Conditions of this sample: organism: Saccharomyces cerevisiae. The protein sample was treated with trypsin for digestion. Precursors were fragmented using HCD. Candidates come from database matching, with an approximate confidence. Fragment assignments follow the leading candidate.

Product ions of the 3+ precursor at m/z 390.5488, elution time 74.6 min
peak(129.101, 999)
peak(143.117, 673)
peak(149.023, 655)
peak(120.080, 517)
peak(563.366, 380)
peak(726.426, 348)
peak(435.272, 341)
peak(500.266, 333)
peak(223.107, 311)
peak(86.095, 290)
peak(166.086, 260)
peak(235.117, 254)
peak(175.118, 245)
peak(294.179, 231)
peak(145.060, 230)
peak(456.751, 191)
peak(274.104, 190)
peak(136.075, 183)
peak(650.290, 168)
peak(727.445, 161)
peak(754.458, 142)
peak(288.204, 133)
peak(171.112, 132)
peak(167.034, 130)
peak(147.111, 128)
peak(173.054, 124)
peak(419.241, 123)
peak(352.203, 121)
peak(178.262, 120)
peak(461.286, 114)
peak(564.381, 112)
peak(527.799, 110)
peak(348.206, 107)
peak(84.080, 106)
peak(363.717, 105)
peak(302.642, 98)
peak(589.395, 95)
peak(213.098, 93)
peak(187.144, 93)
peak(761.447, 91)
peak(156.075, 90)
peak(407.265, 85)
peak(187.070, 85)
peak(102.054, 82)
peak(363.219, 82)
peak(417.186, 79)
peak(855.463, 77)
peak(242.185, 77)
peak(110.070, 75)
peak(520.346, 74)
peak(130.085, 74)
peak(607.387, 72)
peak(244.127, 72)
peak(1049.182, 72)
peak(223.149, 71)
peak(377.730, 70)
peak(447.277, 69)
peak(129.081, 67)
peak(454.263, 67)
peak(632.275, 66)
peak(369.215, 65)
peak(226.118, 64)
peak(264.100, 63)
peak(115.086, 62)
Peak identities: y1 at 175.118, y2 at 288.204, y3 at 435.272, y4 at 563.366, y5 at 726.426, y5++ at 363.717, y6 at 855.463, y7++ at 456.751, y8++ at 500.266, b2 at 171.112, y6-H2O++ at 419.241, a2 at 143.117, internal-SGE at 274.104, imm K-NH3 at 84.080, imm L/I at 86.095, imm E at 102.054, imm F at 120.080, imm Y at 136.075
Top hit: GLSGEYKFLR (confident)
Modifications: none
Calculated mass: 1168.6241 Da
Mass error: +0.4 ppm
Explained intensity: 40%
Bond coverage: 8 of 9
Observed mass: 1168.625 Da